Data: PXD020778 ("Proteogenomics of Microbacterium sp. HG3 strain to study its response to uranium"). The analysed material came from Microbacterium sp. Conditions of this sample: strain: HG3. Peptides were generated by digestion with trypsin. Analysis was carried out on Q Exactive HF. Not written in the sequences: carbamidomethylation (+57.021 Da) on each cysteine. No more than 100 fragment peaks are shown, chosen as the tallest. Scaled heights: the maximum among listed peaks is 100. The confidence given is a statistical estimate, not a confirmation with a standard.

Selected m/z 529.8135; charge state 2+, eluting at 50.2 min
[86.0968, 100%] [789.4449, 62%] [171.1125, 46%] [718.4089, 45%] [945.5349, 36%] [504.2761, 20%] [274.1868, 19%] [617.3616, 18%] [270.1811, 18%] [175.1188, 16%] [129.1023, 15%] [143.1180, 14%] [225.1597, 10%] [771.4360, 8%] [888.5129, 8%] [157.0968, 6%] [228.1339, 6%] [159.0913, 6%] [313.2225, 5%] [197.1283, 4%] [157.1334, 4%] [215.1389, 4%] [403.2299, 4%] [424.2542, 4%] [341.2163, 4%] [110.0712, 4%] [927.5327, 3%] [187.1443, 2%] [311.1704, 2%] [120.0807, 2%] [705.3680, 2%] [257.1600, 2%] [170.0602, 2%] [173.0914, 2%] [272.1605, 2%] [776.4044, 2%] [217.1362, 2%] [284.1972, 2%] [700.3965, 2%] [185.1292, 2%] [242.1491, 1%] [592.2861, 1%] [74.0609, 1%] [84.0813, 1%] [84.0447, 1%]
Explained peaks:
175.1188 y1
274.1868 y2
403.2299 y3
504.2761 y4
617.3616 y5
718.4089 y6
789.4449 y7
888.5129 y8
945.5349 y9
171.1125 b2
270.1811 b3
341.2163 b4
257.1600 y2-NH3
700.3965 y6-H2O
771.4360 y7-H2O
927.5327 y9-H2O
424.2542 b5-H2O
143.1180 a2
313.2225 a4
129.1023 internal-GV-CO
157.0968 internal-GV
173.0914 internal-AT
187.1443 internal-TL-CO
197.1283 internal-TL-H2O
215.1389 internal-TL
228.1339 internal-GVA
272.1605 internal-VAT
74.0609 T immonium
84.0447 E-H2O immonium
86.0968 L/I immonium
ID: IGVATLTEVR (high)
Chemical formula: C46H83N13O15 | Intensity explained: 92% | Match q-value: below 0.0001 | Order not fixed by the main ion series: none
Another precursor seems to contribute: VALAIAMSGAR (2+, m/z 530.30): b3 284.1972, y6 592.2861, y7 705.3680, y8 776.4044